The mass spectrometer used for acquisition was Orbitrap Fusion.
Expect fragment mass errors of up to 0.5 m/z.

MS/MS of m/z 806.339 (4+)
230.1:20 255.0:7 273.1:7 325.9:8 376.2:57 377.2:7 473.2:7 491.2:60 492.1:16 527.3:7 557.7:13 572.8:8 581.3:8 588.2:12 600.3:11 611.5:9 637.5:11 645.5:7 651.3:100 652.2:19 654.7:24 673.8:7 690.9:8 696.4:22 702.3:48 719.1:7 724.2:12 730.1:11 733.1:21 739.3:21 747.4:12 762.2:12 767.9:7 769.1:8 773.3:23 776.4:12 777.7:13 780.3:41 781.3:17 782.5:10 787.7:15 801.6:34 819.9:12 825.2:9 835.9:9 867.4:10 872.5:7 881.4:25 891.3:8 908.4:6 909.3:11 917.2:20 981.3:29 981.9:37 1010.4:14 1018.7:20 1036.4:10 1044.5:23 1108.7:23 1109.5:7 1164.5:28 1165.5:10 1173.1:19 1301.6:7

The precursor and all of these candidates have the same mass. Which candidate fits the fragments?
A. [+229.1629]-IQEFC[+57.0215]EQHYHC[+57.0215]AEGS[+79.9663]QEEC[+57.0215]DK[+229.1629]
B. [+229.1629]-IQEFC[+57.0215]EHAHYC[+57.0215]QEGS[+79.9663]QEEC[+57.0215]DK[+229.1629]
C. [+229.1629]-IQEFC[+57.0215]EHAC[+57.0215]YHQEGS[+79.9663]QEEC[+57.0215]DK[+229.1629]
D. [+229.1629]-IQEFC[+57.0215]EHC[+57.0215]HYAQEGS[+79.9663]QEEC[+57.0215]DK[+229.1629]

A; [+229.1629]-IQEFC[+57.0215]EQHYHC[+57.0215]AEGS[+79.9663]QEEC[+57.0215]DK[+229.1629].

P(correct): 99%
What each peak is: 376.2 y1+, 377.2 y1+ isotope, 473.2 y2-H2O+, 491.2 y2+, 492.1 y2+ isotope, 588.2 b11+++, 600.3 b3+, 651.3 y3+, 652.2 y3+ isotope, 673.8 b14+++, 747.4 b4+, 762.2 y11-H3PO4++ or y4-H2O+, 780.3 y4+, 781.3 y4+ isotope, 801.6 b10++, 872.5 b11-H2O++, 881.4 b11++, 891.3 y5-H2O+, 909.3 y5+, 917.2 b12++ or b20-H3PO4+++, 981.9 b13++, 1010.4 b14++, 1036.4 b6+, 1044.5 b15-H3PO4++, 1108.7 b16-H3PO4++, 1164.5 b7+, 1165.5 b7+ isotope, 1173.1 b17-H3PO4++, 1301.6 b8+